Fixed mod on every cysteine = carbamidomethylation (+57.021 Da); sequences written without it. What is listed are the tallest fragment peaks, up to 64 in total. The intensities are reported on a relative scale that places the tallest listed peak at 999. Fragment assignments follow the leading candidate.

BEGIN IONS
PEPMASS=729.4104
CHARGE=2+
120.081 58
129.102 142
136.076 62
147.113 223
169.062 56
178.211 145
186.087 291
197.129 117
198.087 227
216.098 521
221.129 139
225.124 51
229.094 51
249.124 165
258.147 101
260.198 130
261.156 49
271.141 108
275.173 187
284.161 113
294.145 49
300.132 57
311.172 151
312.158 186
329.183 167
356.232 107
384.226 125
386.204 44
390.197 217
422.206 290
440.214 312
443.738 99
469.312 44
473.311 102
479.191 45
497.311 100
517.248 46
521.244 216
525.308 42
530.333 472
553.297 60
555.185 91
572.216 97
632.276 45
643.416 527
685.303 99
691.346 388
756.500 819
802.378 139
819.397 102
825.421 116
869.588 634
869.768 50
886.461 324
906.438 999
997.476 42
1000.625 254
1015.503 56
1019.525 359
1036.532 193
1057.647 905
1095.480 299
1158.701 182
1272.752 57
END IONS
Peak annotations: 147.113 -> y1 +K | 260.198 -> y2 +I | 473.311 -> y5 +GGV | 530.333 -> y6 +G | 643.416 -> y7 +L | 756.500 -> y8 +I | 869.588 -> y9 +I | 1000.625 -> y10 +M | 1057.647 -> y11 +G | 1158.701 -> y12 +T | 1272.752 -> y13 +N | 186.087 -> b2 +AN | 300.132 -> b3 +N | 129.102 -> y1-H2O | 169.062 -> b2-NH3 | 572.216 -> b6-NH3 | 685.303 -> b7-NH3 | 271.141 -> internal GGGV
Candidates, best first:
- ANNTGMIILGGGVIK (firm)
Chemical formula: C63H112N18O19S | Mass error: -0.6 ppm | Matched intensity: 41% | Backbone bonds with an ion: 11 of 14 | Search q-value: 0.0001 | Measured neutral mass: 1456.806 Da

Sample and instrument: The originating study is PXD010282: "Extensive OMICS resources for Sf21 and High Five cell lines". The study covers Spodoptera frugiperda and Trichoplusia ni. Sample conditions: strain: High Five; material: cells; extract: tryptic peptides, high pH reversed-phase prefractionated; method: MaxQuant Andromeda peak list, HCD FTMS. Enzyme: trypsin. These are deconvoluted peaks, so an ion of higher charge, the precursor included, can appear at its 1+ m/z.